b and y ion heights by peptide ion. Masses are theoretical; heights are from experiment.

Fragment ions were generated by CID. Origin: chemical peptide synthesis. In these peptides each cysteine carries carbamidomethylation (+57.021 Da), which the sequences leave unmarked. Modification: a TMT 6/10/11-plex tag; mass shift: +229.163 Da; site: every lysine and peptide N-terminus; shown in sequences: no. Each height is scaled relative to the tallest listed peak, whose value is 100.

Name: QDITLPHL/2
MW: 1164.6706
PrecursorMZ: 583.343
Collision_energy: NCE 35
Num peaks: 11
269.161 9 y2
358.229 1 b1
366.214 44 y3
473.256 18 b2
479.298 2 y4
517.795 58 b7(2+)
586.340 2 b3
687.387 17 b4
693.429 9 y6
800.472 100 b5
897.524 5 b6

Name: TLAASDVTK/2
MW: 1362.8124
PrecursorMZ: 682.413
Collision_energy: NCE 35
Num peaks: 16
331.218 26 b1
376.276 24 y1
444.302 33 b2
477.323 27 y2
515.339 45 b3
576.392 100 y3
586.376 32 b4
673.408 45 b5
691.419 16 y4
778.451 37 y5
788.435 95 b6
849.488 44 y6
887.504 16 b7
920.525 37 y7
988.551 11 b8
1033.609 23 y8

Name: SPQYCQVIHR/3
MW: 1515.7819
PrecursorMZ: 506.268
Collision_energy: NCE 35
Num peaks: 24
156.593 1 y2(2+)
175.119 51 y1
213.135 5 y3(2+)
262.669 8 y4(2+)
312.178 26 y2
317.202 14 b1
326.698 5 y5(2+)
406.713 18 y6(2+)
414.255 4 b2
425.262 71 y3
488.245 100 y7(2+)
524.330 55 y4
542.314 97 b3
552.274 6 y8(2+)
600.801 13 y9(2+)
652.389 57 y5
671.842 85 b9(2+)
705.377 54 b4
812.420 20 y6
865.408 12 b5
975.483 6 y7
993.466 11 b6
1092.535 5 b7
1205.619 4 b8